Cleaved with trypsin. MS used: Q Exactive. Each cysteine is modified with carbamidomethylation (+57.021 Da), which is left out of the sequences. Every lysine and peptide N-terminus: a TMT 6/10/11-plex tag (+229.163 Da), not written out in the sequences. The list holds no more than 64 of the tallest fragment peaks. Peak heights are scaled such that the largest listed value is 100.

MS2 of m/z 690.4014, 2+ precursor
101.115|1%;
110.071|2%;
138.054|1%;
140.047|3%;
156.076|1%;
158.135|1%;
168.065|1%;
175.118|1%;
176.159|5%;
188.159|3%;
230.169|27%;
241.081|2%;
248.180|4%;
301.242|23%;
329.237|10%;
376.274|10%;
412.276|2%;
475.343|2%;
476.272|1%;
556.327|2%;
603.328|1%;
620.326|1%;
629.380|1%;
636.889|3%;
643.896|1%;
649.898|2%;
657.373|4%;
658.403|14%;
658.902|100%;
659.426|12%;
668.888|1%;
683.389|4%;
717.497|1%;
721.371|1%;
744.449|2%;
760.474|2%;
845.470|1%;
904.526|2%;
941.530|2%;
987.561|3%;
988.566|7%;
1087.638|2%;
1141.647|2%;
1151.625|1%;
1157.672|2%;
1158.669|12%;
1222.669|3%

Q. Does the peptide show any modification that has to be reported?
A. Yes. Modification list: oxidation on M2.

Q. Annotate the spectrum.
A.
376.274 → y1 +K
475.343 → y2 +V
659.426 → y4 +PS
760.474 → y5 +T
904.526 → y7 +GS
329.237 → b1 +V
476.272 → b2 +M(ox)
620.326 → b4 +GS
721.371 → b5 +T
987.561 → y8-CH4SO
412.276 → b2-CH4SO
556.327 → b4-CH4SO
657.373 → b5-CH4SO
301.242 → a1
658.403 → precursor-CH4SO²⁺
230.169 → whole tag

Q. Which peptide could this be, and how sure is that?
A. {"VM(ox)GSTPSVK": 0.99}

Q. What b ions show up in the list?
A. b1, b2, b4 and b5.